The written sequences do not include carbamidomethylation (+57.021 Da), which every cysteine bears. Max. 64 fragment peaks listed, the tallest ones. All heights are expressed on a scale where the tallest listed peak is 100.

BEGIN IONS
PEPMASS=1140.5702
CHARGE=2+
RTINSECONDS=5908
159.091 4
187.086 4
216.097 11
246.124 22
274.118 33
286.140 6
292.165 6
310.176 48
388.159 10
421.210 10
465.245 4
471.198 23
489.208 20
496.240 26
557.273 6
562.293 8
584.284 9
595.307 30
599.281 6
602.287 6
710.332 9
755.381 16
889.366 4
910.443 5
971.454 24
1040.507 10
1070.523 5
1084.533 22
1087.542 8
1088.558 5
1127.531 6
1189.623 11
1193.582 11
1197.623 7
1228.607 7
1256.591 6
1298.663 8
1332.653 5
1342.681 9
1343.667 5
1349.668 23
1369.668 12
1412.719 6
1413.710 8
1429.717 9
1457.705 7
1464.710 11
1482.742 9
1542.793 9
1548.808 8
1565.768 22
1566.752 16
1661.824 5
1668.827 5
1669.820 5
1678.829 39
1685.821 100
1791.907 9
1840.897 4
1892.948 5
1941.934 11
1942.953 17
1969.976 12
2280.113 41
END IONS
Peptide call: SWNTLITDRPWSLDVGEYK
ID confidence: 99%
PTMs: none | Chemical formula: C104H154N26O32 | Calculated mass: 2279.1222 Da | Precursor error: +1.6 ppm | Matched intensity: 69% | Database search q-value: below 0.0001 | Protein match: Peptidase M13 N-terminal domain-containing protein (g.31834, A0A1B6GFT8) | Residues: 146-164 | Precursor neutral mass: 2279.126 Da
Fragment annotation: 1685.821: b14, 310.176: y2, 2280.113: parent, 1678.829: y14, 274.118: b2, 595.307: y5, 496.240: y4, 1349.668: y11, 471.198: b4-H2O, 246.124: a2, 1565.768: y13, 489.208: b4, 216.097: int(NT), 1193.582: y10, 1464.710: y12, 388.159: b3, 421.210: y3-H2O, 1429.717: a12, 584.284: b5-H2O, 1791.907: y15, 710.332: y6, 1087.542: b9, 1457.705: b12, 286.140: int(VGE), 292.165: y2-H2O, 599.281: int(PWSLD), 602.287: b5, 1669.820: b14-NH3 M+1, 1661.824: y14-NH3, 1892.948: y16, 1332.653: y11-NH3, 910.443: y8, 1668.827: b14-NH3, 1088.558: y18-NH3++, 1070.523: b9-NH3, 159.091: imm(W)

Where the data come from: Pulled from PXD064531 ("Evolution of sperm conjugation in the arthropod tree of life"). Sample details: organism: Cuerna striata; material: spermatostyles (pooled from several males); extract: SDS-PAGE gel slice, in-gel tryptic digest; fraction: gel slice 2. Protein digestion was performed with trypsin. Analysis was carried out on Orbitrap Fusion Lumos.